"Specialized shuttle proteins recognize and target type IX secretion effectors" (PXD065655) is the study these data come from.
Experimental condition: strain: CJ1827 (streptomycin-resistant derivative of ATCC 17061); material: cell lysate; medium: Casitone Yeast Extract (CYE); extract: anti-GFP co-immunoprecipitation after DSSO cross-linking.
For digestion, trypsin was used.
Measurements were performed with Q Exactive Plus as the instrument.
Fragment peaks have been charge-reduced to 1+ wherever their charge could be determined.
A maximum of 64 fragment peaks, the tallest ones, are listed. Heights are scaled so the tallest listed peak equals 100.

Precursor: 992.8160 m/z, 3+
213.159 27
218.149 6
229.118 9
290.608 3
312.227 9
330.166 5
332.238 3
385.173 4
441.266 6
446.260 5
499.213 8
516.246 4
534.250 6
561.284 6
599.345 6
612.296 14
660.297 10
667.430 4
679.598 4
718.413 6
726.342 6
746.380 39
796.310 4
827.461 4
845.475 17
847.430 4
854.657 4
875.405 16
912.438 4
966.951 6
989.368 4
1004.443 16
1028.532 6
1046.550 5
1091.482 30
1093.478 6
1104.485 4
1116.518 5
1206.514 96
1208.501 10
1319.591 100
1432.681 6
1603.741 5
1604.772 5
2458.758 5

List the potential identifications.
VLVETGFVSNPTEGNILN[+0.9840]SEEGQDDIAK [0.99]

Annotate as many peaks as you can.
b2 = 213.159, y2 = 218.149, int. VE = 229.118, b3 = 312.227, int. VET = 330.166, int. PTEG = 385.173, b4 = 441.266, y4 = 446.260, int. PTEGN = 499.213, y5 = 561.284, b6 = 599.345, int. PTEGNI = 612.296, y12^2 = 660.297, b8-H2O = 827.461, b8 = 845.475, y8 = 875.405, y9 = 1004.443, b10-H2O = 1028.532, b10 = 1046.550, y10 = 1091.482, y11 = 1206.514, y12 = 1319.591, y13 = 1432.681, y15 = 1603.741

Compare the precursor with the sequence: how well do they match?
The mass error is +0.5 ppm, as the calculated m/z is 992.8155.

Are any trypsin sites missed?
None were missed.

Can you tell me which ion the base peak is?
Peak m/z 1319.591 -> y12: the last 12 residues (LNSEEGQDDIAK), charge 1+.

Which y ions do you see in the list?
y2, y4, y5, y8, y9, y10, y11, y12, y13 and y15.